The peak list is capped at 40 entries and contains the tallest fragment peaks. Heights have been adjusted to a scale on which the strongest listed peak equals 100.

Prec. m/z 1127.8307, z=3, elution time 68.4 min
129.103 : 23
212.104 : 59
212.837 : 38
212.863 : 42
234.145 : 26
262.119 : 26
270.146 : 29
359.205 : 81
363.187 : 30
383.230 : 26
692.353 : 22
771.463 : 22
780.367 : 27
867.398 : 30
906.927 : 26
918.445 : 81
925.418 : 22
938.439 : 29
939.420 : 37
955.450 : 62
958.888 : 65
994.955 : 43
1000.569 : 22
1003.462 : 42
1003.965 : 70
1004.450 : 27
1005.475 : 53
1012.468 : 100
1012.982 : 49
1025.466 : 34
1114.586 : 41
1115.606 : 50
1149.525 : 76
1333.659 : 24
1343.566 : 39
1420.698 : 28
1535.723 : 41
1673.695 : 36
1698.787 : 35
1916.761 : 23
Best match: TVSLPSSC[Carbamidomethyl]ASSGTSC[Carbamidomethyl]LISGWGNM[Oxidation]SASGSNYPSR (0.60)
Annotation:
y_3: 359.205
y_13: 1343.566
y_16: 1673.695
y_10: 1025.466
y_8: 867.398
b_3-H2O: 270.146
y_9: 938.439
y_7: 780.367
b_4-H2O: 383.230

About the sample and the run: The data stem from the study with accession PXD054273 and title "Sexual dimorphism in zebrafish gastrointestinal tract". This sample is of Danio rerio origin. The digestion used trypsin. MS instrument: Q Exactive HF | fragmentation: HCD.